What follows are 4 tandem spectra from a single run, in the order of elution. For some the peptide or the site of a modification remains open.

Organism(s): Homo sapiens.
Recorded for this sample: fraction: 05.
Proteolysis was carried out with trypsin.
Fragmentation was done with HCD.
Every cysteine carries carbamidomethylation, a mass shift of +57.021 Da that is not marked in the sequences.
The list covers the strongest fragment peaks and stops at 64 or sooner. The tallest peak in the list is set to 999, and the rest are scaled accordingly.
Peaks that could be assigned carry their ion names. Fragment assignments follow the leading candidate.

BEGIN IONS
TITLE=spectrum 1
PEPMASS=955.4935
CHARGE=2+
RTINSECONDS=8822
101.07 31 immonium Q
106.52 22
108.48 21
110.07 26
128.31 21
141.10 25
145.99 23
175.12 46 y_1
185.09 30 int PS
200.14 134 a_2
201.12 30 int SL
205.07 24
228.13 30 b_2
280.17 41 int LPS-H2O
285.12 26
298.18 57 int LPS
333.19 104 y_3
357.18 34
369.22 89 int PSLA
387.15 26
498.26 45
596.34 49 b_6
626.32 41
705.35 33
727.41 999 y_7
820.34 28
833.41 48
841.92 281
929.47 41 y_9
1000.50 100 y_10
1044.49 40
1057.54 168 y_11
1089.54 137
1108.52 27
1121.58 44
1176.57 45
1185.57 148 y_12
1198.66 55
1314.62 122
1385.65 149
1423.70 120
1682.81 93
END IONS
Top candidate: NLPSLAKQGASDPPTVASR at M+1
Confidence in the match: 0.85
PTMs: none | Matched intensity: 57%

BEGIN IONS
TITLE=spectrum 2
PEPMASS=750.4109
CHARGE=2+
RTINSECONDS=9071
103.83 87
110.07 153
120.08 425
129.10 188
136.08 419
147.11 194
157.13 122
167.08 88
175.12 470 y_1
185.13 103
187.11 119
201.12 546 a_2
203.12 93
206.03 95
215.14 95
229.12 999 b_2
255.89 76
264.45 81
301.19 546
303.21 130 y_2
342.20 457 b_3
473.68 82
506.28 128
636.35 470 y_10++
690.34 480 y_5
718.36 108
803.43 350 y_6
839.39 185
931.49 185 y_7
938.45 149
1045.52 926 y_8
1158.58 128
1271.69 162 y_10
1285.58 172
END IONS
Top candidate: VELLNQLEEEKR
Confidence in the match: 0.99
PTMs: none | Matched intensity: 57%

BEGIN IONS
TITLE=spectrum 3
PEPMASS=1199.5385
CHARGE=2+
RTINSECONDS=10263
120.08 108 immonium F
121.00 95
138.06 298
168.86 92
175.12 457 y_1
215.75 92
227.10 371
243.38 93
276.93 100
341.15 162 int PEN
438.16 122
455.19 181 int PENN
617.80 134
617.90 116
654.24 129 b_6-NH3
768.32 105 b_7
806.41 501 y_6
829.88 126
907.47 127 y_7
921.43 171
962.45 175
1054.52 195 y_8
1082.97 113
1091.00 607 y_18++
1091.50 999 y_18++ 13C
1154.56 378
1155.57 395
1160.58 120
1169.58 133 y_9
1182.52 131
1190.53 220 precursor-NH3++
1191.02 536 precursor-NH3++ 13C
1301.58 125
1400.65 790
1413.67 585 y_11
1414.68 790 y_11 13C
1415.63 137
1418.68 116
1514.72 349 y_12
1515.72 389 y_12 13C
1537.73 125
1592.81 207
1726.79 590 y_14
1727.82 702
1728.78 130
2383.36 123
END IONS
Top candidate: DTPENNPDTPFDFTPENYKR at M+1
Confidence in the match: 0.75
Other candidates: DTPENN[Deamidated]PDTPFDFTPENYKR 0.10
The extra dalton could be deamidation or an isotope peak.

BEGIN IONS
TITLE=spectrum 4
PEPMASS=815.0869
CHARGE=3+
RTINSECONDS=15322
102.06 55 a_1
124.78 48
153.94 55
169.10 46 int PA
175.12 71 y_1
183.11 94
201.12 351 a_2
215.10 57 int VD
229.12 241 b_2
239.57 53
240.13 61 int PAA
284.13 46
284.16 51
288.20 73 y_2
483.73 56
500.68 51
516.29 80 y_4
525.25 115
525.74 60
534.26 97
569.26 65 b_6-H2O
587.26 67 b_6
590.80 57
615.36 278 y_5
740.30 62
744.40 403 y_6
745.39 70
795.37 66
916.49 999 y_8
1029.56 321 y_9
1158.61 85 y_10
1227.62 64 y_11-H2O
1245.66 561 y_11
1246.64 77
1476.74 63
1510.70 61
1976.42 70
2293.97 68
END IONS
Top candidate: EVVDGSPAAASTISEITAEVNNLR
Confidence in the match: 0.90
PTMs: none | Matched intensity: 75%